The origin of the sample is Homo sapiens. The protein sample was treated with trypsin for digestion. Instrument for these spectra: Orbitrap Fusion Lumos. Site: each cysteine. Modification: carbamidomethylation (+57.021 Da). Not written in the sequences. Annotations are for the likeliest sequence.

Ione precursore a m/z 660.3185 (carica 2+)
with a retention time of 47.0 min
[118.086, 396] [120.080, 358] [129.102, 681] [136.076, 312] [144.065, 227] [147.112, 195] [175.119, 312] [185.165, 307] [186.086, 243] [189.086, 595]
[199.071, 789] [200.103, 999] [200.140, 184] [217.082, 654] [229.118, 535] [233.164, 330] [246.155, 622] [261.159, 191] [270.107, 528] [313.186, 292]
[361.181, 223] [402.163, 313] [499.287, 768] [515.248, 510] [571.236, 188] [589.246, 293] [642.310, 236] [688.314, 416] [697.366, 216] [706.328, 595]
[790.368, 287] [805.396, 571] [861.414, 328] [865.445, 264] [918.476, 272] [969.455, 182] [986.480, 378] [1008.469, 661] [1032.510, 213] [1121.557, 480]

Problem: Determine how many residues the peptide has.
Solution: Peptide length = 12 residues.

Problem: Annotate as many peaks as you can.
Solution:
118.086,y_1 +V
706.328,y_6
805.396,y_7 +V
918.476,y_8 +L
1032.510,y_9 +N
217.082,b_2 +DT
402.163,b_4 +AN
515.248,b_5 +L
986.480,b_9
229.118,y_2-H2O
688.314,y_6-H2O
199.071,b_2-H2O
270.107,b_3-H2O
969.455,b_9-NH3
189.086,a_2
186.086,int AN

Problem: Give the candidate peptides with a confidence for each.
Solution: DTANLVKEDSEV (confidence 99%)

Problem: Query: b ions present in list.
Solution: b2, b4, b5 and b9.

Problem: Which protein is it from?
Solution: Low-density lipoprotein receptor-related protein 2 (LRP2, P98164), residues 4644 to 4655.

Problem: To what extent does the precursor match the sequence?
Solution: Expected m/z 660.3199; deviation -2.1 ppm.

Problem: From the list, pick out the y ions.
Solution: y1, y6, y7, y8 and y9.